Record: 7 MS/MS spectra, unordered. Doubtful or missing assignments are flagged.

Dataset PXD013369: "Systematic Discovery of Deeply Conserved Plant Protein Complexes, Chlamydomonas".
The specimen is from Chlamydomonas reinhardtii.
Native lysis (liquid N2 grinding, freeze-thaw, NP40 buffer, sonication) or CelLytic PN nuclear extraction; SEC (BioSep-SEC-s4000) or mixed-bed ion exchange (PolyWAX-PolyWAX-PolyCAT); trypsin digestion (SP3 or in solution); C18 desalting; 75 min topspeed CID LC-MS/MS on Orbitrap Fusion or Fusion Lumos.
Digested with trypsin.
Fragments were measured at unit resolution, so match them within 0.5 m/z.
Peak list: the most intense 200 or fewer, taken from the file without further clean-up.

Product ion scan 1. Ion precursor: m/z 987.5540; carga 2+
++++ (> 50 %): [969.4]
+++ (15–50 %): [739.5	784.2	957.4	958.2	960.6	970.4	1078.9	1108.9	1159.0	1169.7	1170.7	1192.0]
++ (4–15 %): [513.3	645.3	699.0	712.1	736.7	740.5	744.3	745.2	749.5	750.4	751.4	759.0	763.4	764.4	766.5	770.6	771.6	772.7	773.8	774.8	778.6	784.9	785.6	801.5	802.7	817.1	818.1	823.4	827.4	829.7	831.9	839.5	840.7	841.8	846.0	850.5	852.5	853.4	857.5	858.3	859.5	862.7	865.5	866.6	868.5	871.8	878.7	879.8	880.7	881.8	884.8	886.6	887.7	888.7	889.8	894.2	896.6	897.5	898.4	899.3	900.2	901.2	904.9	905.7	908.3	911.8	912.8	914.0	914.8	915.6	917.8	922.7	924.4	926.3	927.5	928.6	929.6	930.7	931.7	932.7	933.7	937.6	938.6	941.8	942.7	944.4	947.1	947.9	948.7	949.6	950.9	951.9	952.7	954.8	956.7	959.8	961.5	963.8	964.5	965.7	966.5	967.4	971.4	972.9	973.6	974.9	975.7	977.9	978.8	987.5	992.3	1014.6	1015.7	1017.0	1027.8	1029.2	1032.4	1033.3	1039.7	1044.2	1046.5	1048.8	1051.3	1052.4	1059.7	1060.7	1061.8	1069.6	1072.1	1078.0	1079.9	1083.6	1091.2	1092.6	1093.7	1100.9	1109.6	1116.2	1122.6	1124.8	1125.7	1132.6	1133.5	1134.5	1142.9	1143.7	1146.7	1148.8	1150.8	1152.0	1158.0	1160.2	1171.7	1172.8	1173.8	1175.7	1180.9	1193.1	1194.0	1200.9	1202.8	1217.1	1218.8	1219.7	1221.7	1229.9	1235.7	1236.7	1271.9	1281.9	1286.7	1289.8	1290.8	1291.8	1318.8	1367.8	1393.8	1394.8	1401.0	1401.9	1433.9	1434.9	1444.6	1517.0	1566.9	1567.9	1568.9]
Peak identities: [(744.3, "y6"), (745.2, "y6+i"), (784.2, "b7-NH3 or b14^2"), (914.0, "b8 or b16^2"), (958.2, "y8")]
Shortlist:
  LKTDDEVLTTLHSLLFK with an M+1 precursor	moderate

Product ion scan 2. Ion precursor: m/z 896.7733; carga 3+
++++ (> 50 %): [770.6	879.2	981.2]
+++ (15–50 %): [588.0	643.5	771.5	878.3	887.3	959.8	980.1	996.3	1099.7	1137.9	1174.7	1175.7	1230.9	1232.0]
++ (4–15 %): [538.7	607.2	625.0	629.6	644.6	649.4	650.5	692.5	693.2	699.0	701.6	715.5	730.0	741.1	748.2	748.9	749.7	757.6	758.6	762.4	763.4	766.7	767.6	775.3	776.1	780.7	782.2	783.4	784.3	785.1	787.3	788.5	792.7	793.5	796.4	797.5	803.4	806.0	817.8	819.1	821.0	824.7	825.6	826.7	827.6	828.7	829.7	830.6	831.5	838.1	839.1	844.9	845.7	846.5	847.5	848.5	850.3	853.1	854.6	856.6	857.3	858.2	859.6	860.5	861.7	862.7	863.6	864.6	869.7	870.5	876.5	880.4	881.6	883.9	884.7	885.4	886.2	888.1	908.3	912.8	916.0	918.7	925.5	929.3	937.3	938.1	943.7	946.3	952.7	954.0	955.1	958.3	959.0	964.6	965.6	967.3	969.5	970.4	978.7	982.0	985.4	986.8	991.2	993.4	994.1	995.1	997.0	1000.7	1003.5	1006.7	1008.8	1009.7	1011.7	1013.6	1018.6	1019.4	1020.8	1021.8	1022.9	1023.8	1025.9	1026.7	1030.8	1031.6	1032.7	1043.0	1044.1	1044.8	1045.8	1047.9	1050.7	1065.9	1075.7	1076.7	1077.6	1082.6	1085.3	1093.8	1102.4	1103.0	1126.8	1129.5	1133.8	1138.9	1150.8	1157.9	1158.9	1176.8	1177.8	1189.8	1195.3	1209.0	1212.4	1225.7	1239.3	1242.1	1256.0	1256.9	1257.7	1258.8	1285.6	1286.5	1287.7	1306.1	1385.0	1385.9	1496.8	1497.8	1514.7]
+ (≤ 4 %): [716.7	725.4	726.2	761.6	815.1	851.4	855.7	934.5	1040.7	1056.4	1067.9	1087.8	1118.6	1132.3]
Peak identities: [(588.0, "y11^2"), (643.5, "b12-H2O^2"), (649.4, "y6"), (757.6, "b14^2"), (762.4, "y7"), (821.0, "y23^3"), (828.7, "y15^2"), (937.3, "y17^2"), (964.6, "y9"), (965.6, "y9+i"), (1077.6, "y10"), (1102.4, "y20^2"), (1137.9, "y21^2"), (1174.7, "y11"), (1175.7, "y11+i"), (1195.3, "y22^2"), (1230.9, "y23^2"), (1385.0, "y13"), (1385.9, "y13+i")]
Shortlist:
  QVADAGC[Carbamidomethyl]LC[Carbamidomethyl]GRDPLPLSDIFNAAAR with an M+1 precursor	high
Elemental formula: C113H183N35O37S2 | Calculated mass: 2686.2956 Da | Share of listed intensity explained: 16%

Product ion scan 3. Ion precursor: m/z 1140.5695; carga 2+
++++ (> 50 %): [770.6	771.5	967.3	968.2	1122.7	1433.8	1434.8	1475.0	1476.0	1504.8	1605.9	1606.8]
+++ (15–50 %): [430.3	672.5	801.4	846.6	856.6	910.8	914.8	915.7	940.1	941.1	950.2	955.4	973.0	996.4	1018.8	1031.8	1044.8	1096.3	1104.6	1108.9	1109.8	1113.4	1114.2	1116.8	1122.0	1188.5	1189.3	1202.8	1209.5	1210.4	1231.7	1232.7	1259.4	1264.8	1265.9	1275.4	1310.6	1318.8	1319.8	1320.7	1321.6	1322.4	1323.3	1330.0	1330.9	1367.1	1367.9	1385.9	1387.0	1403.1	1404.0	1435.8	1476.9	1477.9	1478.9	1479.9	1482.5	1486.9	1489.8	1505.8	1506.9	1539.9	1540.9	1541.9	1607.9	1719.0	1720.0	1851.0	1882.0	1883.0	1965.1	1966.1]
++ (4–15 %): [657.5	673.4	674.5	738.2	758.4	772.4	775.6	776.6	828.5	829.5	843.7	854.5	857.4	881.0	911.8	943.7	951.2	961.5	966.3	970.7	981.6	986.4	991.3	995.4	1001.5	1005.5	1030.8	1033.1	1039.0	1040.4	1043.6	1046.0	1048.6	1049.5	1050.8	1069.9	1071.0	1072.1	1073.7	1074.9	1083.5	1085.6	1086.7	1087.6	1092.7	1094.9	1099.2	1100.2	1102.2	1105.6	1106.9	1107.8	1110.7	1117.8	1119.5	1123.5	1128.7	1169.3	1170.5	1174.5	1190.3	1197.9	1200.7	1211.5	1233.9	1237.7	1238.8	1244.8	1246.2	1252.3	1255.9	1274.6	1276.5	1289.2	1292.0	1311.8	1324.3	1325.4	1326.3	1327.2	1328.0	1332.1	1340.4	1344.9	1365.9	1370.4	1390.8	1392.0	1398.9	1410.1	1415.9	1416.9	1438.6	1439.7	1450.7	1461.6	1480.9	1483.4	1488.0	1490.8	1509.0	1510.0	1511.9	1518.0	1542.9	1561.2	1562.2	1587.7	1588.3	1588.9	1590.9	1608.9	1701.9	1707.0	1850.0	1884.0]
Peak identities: [(430.3, "y4"), (657.5, "b6-NH3"), (672.5, "y6"), (673.4, "y6+i"), (674.5, "b6"), (758.4, "b7-NH3"), (775.6, "b7"), (801.4, "y7"), (828.5, "b8-H2O"), (829.5, "b8-NH3"), (846.6, "b8"), (914.8, "y8"), (915.7, "y8+i"), (943.7, "b9-H2O"), (961.5, "b9"), (1043.6, "y9"), (1048.6, "b10"), (1231.7, "y11"), (1232.7, "y11+i"), (1318.8, "y12"), (1319.8, "y12+i"), (1433.8, "y13"), (1434.8, "y13+i"), (1504.8, "y14"), (1505.8, "y14+i"), (1590.9, "b15-NH3"), (1605.9, "y15"), (1606.8, "y15+i"), (1701.9, "y16-NH3"), (1719.0, "y16 or b16-H2O"), (1850.0, "b17"), (1851.0, "b17+i"), (1882.0, "y17"), (1965.1, "b18"), (1966.1, "b18+i")]
Shortlist:
  GQLVYLTADSSTELEELDPAK with an M+1 precursor	very high
Elemental formula: C99H159N23O38 | Calculated mass: 2278.1216 Da | Share of listed intensity explained: 23%

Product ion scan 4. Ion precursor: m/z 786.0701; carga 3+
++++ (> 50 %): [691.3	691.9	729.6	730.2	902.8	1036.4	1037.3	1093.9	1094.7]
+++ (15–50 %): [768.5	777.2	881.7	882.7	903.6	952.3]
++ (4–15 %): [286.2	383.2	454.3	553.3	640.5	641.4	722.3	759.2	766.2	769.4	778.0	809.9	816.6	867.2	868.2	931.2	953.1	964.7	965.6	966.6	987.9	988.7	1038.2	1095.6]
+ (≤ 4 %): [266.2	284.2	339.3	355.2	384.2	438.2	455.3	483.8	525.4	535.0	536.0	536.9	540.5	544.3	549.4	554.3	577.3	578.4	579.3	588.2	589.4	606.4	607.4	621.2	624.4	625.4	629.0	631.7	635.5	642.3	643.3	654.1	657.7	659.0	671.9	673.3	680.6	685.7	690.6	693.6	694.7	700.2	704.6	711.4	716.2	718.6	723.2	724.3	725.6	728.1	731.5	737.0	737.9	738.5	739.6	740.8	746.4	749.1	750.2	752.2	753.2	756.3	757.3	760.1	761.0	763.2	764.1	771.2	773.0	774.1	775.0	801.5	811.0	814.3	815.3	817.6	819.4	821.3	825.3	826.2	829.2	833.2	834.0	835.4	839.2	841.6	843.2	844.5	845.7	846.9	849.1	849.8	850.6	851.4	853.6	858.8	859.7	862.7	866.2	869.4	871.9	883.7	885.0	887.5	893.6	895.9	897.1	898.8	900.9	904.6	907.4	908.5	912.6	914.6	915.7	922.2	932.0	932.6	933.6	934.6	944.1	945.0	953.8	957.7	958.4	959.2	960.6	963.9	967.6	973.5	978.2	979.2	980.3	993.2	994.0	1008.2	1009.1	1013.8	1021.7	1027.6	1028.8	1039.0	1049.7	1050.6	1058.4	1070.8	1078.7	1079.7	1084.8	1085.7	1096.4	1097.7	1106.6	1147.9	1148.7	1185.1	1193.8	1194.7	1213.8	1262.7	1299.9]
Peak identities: nothing assigned
Shortlist: none found

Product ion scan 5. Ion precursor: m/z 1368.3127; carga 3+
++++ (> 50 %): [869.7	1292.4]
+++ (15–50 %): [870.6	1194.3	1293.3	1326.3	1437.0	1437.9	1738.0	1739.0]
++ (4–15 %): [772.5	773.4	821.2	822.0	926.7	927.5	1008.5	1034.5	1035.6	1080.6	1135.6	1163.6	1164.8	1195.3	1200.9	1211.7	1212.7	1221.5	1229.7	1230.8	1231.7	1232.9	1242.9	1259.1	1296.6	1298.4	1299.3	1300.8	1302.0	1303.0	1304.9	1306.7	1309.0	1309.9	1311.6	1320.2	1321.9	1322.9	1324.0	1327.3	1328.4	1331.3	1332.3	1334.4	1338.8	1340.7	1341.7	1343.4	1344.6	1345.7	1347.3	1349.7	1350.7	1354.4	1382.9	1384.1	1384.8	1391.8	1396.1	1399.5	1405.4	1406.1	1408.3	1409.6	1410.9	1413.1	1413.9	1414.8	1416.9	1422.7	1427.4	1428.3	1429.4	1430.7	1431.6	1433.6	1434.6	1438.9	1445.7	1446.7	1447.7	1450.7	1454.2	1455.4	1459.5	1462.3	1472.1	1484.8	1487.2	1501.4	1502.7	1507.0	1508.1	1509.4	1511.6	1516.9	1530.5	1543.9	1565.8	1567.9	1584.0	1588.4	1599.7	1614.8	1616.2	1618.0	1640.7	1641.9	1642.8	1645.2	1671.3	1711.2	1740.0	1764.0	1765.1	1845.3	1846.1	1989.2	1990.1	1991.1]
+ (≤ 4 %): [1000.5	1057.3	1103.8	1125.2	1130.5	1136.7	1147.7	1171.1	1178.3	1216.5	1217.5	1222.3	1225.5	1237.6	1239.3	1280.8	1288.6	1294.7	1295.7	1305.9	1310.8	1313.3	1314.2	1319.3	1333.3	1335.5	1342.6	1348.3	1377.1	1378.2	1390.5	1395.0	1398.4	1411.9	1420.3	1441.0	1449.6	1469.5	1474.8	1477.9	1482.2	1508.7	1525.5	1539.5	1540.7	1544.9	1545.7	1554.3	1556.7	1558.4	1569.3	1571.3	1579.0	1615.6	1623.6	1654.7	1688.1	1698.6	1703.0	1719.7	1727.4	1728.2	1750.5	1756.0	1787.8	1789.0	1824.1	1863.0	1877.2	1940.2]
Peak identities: [(772.5, "y13^2"), (869.7, "y7 or y15^2"), (1008.5, "y17^2"), (1211.7, "b12-H2O"), (1212.7, "b12-H2O+i"), (1229.7, "b12"), (1230.8, "b12+i"), (1332.3, "y22^2"), (1349.7, "y11"), (1350.7, "y11+i"), (1413.1, "b26^2"), (1437.0, "y24^2"), (1446.7, "y12"), (1447.7, "y12+i"), (1543.9, "y13 or b28^2"), (1640.7, "y14"), (1641.9, "y14+i"), (1738.0, "y15"), (1764.0, "y31^2")]
Shortlist:
  SLVLYPSPADSVPIC[Carbamidomethyl]C[Carbamidomethyl]DLVYN[Deamidated]PPPPADFFTQGTFC[Carbamidomethyl]R with an M+1 precursor	very low
  SLVLYPSPADSVPIC[Carbamidomethyl]C[Carbamidomethyl]DLVYNPPPPADFFTQ[Deamidated]GTFC[Carbamidomethyl]R with an M+1 precursor	very low
  SLVLYPSPADSVPIC[Carbamidomethyl]C[Carbamidomethyl]DLVYNPPPPADFFTQGTFC[Carbamidomethyl]R with an M+2 precursor	very low
The 1 Da shift has two readings: isotope or deamidation.

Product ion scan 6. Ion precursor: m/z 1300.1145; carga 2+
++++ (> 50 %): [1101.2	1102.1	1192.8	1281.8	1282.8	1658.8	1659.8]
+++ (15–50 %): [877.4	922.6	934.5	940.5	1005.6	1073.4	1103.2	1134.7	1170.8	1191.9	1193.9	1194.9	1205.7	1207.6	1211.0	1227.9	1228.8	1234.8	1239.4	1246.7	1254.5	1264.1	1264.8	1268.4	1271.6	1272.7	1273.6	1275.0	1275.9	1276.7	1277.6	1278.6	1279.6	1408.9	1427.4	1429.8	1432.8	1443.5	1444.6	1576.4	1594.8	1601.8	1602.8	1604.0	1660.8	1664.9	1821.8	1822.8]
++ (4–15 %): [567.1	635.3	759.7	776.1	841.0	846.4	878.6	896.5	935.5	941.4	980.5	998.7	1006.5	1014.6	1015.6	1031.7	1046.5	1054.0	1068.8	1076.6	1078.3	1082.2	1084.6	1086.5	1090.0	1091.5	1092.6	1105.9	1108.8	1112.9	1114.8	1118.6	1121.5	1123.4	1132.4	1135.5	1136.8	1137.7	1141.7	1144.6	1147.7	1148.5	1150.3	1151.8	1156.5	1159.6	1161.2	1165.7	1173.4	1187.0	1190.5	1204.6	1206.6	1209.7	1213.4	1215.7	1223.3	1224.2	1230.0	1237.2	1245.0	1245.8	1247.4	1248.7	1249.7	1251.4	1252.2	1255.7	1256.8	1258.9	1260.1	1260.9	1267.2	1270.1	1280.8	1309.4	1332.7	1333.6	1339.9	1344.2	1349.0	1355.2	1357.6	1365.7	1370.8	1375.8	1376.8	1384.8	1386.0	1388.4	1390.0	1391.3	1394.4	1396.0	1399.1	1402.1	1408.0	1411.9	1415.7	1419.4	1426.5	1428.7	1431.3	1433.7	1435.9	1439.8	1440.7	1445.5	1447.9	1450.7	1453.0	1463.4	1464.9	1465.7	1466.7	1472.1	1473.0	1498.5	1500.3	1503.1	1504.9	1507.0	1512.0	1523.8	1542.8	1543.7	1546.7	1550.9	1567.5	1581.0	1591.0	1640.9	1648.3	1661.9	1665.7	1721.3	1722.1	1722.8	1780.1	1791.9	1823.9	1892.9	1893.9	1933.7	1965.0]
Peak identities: [(635.3, "b5"), (877.4, "y9"), (878.6, "y9+i"), (934.5, "y10"), (935.5, "y10+i"), (940.5, "b8"), (941.4, "b8+i"), (1005.6, "y11"), (1006.5, "y11+i"), (1076.6, "b10-H2O"), (1134.7, "y12"), (1135.5, "y12+i"), (1276.7, "y14"), (1277.6, "y14+i"), (1357.6, "y15-H2O"), (1375.8, "y15"), (1376.8, "y15+i"), (1504.9, "y16"), (1601.8, "y17"), (1602.8, "y17+i"), (1658.8, "y18"), (1659.8, "y18+i"), (1664.9, "b16"), (1665.7, "b16+i"), (1821.8, "y19"), (1822.8, "y19+i"), (1892.9, "y20"), (1893.9, "y20+i")]
Shortlist:
  WTAFEAAYGPEVAAEAGPGGVFADSK with an M+1 precursor	high
Elemental formula: C119H168N28O38 | Calculated mass: 2597.2074 Da | Share of listed intensity explained: 22%

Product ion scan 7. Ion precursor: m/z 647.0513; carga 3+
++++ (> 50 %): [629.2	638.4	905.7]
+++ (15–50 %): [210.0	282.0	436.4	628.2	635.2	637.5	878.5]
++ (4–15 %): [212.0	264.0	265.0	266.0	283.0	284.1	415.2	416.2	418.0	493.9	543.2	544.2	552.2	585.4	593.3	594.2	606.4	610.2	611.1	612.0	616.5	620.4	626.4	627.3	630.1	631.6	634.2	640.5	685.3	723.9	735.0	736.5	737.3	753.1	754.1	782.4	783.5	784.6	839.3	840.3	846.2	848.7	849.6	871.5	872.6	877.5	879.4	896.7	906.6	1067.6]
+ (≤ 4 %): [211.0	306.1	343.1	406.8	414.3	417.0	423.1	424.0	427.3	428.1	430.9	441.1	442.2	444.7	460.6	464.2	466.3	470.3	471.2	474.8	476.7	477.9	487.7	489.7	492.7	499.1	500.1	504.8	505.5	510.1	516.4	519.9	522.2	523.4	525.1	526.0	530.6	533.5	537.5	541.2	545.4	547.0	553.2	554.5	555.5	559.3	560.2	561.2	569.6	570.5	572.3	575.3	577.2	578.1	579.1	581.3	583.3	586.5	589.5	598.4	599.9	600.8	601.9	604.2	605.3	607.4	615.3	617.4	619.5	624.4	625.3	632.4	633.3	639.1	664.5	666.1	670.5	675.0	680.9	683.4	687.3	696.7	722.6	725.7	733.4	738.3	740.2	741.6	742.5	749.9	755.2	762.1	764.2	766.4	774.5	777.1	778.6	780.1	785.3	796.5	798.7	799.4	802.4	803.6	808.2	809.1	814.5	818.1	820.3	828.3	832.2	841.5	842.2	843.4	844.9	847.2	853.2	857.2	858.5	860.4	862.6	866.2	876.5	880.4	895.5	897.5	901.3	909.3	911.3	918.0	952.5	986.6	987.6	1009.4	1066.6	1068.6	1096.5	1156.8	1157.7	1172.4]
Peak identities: [(282.0, "b3-H2O"), (436.4, "y8^2"), (470.3, "b5"), (559.3, "y5"), (628.2, "y12^2"), (683.4, "b7"), (774.5, "y7"), (782.4, "b8"), (848.7, "y17^2"), (871.5, "y8"), (872.6, "y8+i"), (905.7, "y18^2"), (986.6, "y9"), (987.6, "y9+i"), (1067.6, "b11"), (1068.6, "b11+i"), (1156.8, "y11"), (1157.7, "y11+i")]
Shortlist:
  KNGAVVNVGIDPSKVVITK with an M+1 precursor	very high
Elemental formula: C86H152N24O26 | Calculated mass: 1937.1310 Da | Share of listed intensity explained: 19%